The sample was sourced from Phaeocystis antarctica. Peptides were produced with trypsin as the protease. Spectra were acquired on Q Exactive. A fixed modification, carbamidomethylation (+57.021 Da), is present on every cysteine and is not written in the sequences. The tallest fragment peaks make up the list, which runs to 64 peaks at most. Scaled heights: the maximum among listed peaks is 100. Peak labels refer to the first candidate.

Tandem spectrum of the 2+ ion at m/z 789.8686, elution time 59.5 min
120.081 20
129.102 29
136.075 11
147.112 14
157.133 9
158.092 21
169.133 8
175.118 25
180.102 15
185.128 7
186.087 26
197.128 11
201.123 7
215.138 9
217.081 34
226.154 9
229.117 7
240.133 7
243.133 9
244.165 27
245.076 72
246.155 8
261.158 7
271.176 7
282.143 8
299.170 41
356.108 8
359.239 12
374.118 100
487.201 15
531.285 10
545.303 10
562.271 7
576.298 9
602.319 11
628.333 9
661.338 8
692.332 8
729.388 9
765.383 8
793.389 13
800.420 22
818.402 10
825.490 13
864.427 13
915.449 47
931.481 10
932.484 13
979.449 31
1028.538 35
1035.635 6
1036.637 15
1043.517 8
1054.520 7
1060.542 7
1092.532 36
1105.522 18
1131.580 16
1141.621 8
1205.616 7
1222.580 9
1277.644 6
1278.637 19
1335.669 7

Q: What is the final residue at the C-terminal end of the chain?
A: Arginine (R)

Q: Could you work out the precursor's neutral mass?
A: 1577.723 Da [(m/z − 1.00728) × 2].

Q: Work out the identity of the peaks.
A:
  175.118 y1 +R
  246.155 y2 +A
  359.239 y3 +L
  545.303 y5 +GE
  692.332 y6 +M[Oxidation]
  793.389 y7 +T
  864.427 y8 +A
  979.449 y9 +D
  1092.532 y10 +I
  1205.616 y11 +I
  245.076 b2 +DE
  374.118 b3 +E
  487.201 b4 +I
  158.092 y1-NH3
  729.388 y7-CH4SO
  800.420 y8-CH4SO
  915.449 y9-CH4SO
  1028.538 y10-CH4SO
  1141.621 y11-CH4SO
  356.108 b3-H2O
  217.081 a2

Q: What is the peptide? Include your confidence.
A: DEEIIDATM[Oxidation]GELAR (high)
Further peaks fit a co-eluting peptide: NALFAQLNQGGDVTK [z=2] - y1 147.112, b2 186.087, b3 299.170, y6 576.298, y8 818.402, y9 931.481, y12 1277.644